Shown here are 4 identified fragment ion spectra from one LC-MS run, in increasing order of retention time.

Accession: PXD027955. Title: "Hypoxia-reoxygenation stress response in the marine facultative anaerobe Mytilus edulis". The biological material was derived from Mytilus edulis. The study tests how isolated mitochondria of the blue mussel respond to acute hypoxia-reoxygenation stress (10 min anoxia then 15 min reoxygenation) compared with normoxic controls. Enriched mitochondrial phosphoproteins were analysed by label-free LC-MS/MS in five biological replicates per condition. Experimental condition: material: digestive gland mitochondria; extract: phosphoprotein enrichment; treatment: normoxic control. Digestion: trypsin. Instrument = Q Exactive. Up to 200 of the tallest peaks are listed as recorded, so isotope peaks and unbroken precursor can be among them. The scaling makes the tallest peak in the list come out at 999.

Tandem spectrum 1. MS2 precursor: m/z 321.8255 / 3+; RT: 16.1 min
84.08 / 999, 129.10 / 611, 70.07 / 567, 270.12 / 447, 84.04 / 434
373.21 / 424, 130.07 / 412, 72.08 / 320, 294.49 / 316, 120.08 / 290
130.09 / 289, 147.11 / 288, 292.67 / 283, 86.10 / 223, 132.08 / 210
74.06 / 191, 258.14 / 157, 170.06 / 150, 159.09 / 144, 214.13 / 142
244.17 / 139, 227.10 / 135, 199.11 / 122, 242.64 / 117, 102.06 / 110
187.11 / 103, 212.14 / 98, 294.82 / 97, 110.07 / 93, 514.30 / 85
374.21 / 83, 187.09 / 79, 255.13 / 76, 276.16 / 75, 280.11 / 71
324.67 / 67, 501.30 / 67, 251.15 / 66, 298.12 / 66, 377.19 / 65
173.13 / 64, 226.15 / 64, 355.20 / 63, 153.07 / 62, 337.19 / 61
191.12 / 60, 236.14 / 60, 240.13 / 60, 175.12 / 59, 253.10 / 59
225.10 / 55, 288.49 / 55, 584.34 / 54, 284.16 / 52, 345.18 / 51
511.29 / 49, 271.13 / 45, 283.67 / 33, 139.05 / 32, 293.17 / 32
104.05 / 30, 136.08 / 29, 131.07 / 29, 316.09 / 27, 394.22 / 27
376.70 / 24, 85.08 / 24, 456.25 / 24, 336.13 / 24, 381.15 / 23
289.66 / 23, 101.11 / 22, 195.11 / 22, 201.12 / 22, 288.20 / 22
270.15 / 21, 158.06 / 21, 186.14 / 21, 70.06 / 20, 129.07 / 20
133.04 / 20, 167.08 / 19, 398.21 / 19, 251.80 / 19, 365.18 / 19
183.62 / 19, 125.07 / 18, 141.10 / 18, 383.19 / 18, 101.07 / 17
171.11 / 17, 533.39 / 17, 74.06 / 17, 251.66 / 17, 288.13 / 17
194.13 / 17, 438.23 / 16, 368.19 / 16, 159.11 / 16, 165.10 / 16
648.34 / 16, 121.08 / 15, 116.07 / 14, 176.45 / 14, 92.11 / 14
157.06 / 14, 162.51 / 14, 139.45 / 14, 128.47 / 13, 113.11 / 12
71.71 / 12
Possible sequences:
- EWM[+15.9949]KPEK (firm)
PTMs: oxidation on M3
Intensity explained: 50%
Bond coverage: 5 of 6
Neutral mass: 962.455 Da
Identified fragments: 84.08 is Imm-K-NH3, 129.10 is y1-H2O, 70.07 is Imm-P, 84.04 is Imm-E-H2O, 373.21 is y3, 130.09 is y1-NH3, 147.11 is y1, 292.67 is y5-CH4SO^2+, 74.06 is y1^2+, 258.14 is y2-H2O, 159.09 is Imm-W, 242.64 is y4-NH3^2+, 102.06 is a1, 187.11 is y3^2+, 374.21 is y3 isotope, 276.16 is y2, 324.67 is y5^2+, 501.30 is y4, 251.15 is y4^2+, 298.12 is b2-H2O, 355.20 is y3-H2O, 584.34 is y5-CH4SO, 293.17 is y5-CH4SO^2+ isotope, 104.05 is Imm-M, 85.08 is Imm-K-NH3 isotope, 101.11 is Imm-K, 251.66 is y4^2+ isotope, 288.13 is a2, 648.34 is y5

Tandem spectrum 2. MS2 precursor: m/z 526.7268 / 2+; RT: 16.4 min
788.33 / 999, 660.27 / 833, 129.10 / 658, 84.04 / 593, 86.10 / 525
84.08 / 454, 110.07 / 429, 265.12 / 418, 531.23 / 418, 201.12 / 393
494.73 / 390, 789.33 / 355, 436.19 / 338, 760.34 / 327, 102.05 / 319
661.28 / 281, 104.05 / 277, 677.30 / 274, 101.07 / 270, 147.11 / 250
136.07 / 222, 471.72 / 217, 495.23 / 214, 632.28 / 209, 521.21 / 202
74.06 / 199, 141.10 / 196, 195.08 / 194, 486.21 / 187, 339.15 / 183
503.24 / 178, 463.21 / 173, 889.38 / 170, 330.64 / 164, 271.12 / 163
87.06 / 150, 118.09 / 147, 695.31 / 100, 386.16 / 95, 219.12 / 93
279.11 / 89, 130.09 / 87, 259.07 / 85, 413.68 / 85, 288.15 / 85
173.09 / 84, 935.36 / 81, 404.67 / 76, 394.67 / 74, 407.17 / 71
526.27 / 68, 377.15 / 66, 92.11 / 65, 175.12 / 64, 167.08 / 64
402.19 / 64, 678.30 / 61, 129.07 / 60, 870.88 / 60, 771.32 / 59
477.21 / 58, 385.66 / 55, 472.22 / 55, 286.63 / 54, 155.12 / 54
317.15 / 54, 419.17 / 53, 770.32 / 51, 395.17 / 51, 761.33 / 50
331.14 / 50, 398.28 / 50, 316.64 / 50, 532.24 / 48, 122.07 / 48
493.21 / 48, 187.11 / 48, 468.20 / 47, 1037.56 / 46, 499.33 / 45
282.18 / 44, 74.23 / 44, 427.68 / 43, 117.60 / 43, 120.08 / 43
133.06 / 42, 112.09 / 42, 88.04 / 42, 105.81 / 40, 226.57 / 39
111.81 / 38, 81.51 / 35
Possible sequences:
- MRNEEQM[+15.9949]V (firm)
PTMs: oxidation on M7
Intensity explained: 51%
Bond coverage: 6 of 7
From protein: non-specific serine/threonine protein kinase (MEDL_32996, A0A8S3SMZ9)
Residues: 347-354
Neutral mass: 1051.439 Da
Identified fragments: 788.33 is b6, 660.27 is b5, 84.04 is Imm-E-H2O, 265.12 is y2, 531.23 is b4, 201.12 is y2-CH4SO, 494.73 is precursor-CH4SO^2+, 789.33 is b6 isotope, 760.34 is a6, 102.05 is Imm-E, 661.28 is b5 isotope, 104.05 is Imm-M, 101.07 is Imm-Q, 495.23 is precursor-CH4SO^2+ isotope, 632.28 is a5, 503.24 is a4, 330.64 is b5^2+, 271.12 is b2-NH3, 87.06 is Imm-N, 118.09 is y1, 386.16 is b6-NH3^2+, 288.15 is b2, 935.36 is b7, 394.67 is b6^2+, 402.19 is b3, 771.32 is b6-NH3, 385.66 is b6-H2O^2+, 770.32 is b6-H2O, 395.17 is b6^2+ isotope, 532.24 is b4 isotope, 112.09 is Imm-R-NH3

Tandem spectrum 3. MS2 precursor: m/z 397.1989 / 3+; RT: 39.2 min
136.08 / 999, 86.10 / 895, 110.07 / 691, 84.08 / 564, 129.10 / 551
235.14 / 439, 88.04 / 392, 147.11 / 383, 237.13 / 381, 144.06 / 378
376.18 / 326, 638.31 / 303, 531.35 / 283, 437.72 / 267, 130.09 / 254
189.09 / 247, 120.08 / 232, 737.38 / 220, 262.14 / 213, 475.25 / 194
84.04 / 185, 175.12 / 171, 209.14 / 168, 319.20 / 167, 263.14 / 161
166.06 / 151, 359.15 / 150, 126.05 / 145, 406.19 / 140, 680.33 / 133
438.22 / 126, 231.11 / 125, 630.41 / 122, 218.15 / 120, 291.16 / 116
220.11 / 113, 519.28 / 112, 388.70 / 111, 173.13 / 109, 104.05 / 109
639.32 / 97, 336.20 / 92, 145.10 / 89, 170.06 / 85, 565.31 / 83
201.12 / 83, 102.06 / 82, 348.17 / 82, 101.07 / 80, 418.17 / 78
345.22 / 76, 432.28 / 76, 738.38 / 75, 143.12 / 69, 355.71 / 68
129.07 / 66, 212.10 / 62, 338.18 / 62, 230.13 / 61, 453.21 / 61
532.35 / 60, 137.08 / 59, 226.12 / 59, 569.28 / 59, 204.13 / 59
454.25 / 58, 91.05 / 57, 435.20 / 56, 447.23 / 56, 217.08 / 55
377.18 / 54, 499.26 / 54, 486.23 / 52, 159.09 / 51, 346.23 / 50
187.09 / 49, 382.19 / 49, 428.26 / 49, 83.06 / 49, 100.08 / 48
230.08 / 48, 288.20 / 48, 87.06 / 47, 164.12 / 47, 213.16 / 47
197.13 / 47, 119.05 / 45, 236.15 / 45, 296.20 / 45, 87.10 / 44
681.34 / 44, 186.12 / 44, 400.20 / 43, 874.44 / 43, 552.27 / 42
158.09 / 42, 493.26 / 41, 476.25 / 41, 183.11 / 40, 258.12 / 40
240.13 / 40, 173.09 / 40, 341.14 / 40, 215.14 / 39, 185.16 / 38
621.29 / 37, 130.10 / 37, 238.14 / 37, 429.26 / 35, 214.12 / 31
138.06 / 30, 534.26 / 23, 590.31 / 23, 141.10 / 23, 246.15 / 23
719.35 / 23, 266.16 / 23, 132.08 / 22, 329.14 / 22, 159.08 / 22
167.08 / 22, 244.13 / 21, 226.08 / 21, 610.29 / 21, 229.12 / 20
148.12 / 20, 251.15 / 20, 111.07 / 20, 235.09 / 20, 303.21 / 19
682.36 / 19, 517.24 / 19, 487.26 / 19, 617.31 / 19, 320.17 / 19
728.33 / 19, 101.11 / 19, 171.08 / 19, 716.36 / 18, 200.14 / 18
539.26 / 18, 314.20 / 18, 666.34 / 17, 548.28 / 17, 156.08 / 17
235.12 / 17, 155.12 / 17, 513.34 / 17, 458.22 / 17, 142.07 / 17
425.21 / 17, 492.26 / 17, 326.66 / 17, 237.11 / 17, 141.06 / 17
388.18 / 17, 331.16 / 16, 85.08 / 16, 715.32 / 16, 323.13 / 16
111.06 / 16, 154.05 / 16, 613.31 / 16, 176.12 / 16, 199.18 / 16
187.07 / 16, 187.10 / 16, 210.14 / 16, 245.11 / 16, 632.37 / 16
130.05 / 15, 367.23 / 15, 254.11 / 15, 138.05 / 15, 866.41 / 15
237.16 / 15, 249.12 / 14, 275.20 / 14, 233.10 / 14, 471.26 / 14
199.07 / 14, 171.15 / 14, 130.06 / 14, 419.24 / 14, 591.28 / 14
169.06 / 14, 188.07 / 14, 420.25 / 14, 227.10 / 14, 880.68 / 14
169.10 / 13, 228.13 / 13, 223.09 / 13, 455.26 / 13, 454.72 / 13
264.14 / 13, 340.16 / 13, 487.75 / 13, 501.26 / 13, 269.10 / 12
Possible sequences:
- DTVHVYVNDK (firm)
PTMs: none
Intensity explained: 43%
Bond coverage: 8 of 9
From protein: Galectin (MEDL_20561, A0A8S3RA59)
Residues: 134-143
Neutral mass: 1188.575 Da
Identified fragments: 136.08 is Imm-Y, 110.07 is Imm-H, 84.08 is Imm-K-NH3, 129.10 is y1-H2O, 88.04 is a1, 147.11 is y1, 376.18 is y3, 638.31 is y5, 437.72 is y7^2+, 130.09 is y1-NH3, 189.09 is a2, 737.38 is y6, 262.14 is y2, 475.25 is y4, 359.15 is y3-NH3, 438.22 is y7^2+ isotope, 639.32 is y5 isotope, 336.20 is internal VHV, 738.38 is y6 isotope, 338.18 is internal TVH, 453.21 is b4, 137.08 is Imm-Y isotope, 435.20 is b4-H2O, 217.08 is b2, 377.18 is internal YVN, 499.26 is internal VHVY, 87.06 is Imm-N, 400.20 is internal HVY, 874.44 is y7, 552.27 is b5, 476.25 is internal VYVN, 621.29 is y5-NH3, 534.26 is b5-H2O, 329.14 is internal VND, 244.13 is y2-H2O, 148.12 is y1 isotope, 111.07 is Imm-H isotope, 487.26 is y8^2+, 320.17 is internal TVH-H2O, 101.11 is Imm-K, 458.22 is y4-NH3, 425.21 is a4, 85.08 is Imm-K-NH3 isotope, 245.11 is y2-NH3, 199.07 is b2-H2O

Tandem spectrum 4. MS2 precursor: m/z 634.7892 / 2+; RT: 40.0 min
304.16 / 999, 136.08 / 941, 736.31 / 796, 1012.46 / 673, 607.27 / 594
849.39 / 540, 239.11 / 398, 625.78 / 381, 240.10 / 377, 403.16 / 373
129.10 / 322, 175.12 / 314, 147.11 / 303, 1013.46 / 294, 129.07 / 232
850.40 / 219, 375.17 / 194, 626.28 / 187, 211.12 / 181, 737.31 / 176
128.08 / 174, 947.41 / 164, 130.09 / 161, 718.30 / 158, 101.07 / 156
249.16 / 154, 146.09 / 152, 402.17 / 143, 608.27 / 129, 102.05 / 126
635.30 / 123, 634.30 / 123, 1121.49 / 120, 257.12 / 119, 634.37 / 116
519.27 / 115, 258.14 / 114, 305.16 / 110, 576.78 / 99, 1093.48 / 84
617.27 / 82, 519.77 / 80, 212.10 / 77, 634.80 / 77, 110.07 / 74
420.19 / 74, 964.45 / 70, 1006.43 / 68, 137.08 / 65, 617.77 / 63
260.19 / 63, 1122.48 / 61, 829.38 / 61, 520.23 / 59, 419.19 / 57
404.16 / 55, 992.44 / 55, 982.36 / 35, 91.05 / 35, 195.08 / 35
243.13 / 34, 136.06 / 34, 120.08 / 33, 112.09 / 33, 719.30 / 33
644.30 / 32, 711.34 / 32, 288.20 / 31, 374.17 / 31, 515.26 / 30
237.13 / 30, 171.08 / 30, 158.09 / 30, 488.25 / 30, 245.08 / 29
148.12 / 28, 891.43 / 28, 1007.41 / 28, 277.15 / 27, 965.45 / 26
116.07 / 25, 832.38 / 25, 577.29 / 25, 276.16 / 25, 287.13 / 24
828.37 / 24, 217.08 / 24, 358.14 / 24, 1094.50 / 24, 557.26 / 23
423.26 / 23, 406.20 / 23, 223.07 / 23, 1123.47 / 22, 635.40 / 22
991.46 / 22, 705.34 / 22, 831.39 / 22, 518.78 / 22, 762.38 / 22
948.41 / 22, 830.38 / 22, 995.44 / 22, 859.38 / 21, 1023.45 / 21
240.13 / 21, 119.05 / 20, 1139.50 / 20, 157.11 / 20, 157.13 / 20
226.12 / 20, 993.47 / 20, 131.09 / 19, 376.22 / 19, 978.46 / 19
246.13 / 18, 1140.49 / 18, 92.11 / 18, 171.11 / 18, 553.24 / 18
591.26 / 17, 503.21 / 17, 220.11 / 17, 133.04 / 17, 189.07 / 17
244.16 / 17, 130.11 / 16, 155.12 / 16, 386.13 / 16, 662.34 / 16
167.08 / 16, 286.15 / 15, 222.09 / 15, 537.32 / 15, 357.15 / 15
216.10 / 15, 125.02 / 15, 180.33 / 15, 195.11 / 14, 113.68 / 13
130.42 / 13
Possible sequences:
- QQYLESTDER (firm)
PTMs: none
Intensity explained: 65%
Bond coverage: 8 of 9
Neutral mass: 1267.564 Da
Identified fragments: 304.16 is y2, 136.08 is Imm-Y, 736.31 is y6, 1012.46 is y8, 607.27 is y5, 849.39 is y7, 239.11 is b2-H2O, 625.78 is precursor-H2O^2+, 240.10 is b2-NH3, 403.16 is b3-NH3, 175.12 is y1, 1013.46 is y8 isotope, 850.40 is y7 isotope, 626.28 is precursor-H2O^2+ isotope, 737.31 is y6 isotope, 947.41 is b8-H2O, 718.30 is y6-H2O, 101.07 is a1, 249.16 is internal YL-CO, 402.17 is b3-H2O, 608.27 is y5 isotope, 102.05 is Imm-E, 257.12 is b2, 305.16 is y2 isotope, 420.19 is b3, 137.08 is Imm-Y isotope, 520.23 is y4, 419.19 is y3, 404.16 is b3-NH3 isotope, 243.13 is internal LE, 112.09 is Imm-R-NH3, 719.30 is y6-H2O isotope, 644.30 is b5-H2O, 515.26 is b4-H2O, 158.09 is y1-NH3, 245.08 is internal DE, 277.15 is internal YL, 832.38 is b7-H2O, 287.13 is y2-NH3, 217.08 is internal ES, 406.20 is internal YLE, 831.39 is y7-H2O, 948.41 is b8-H2O isotope, 157.11 is y1-H2O, 503.21 is y4-NH3